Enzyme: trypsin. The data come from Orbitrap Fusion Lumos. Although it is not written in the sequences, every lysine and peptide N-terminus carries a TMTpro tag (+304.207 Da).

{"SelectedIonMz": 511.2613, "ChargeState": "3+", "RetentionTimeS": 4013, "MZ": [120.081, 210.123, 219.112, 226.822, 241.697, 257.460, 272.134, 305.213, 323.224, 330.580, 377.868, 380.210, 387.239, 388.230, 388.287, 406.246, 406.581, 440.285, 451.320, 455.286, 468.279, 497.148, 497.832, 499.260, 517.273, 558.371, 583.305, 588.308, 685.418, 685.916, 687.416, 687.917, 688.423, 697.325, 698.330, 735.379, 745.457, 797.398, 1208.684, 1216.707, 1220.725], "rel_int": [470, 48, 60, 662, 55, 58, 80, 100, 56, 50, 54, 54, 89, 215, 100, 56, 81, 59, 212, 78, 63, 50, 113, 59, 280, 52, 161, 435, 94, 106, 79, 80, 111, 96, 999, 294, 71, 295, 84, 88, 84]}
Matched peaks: 120.081 (imm. F); 219.112 (int FA); 272.134 (y2-NH3); 305.213 (whole tag); 388.230 (y3); 440.285 (a1); 468.279 (b1); 499.260 (y4-H2O); 517.273 (y4); 583.305 (b2); 588.308 (y5); 698.330 (b3); 735.379 (y6); 797.398 (b4)
Match: YDDVFAEVNR
Reliability: very strong
Formula: C62[13C]7H103N15[15N]2O22; Theoretical neutral mass: 1530.7639 Da; Precursor mass error: -1.2 ppm; Intensity explained: 56%; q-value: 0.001; Observed mass: 1530.762 Da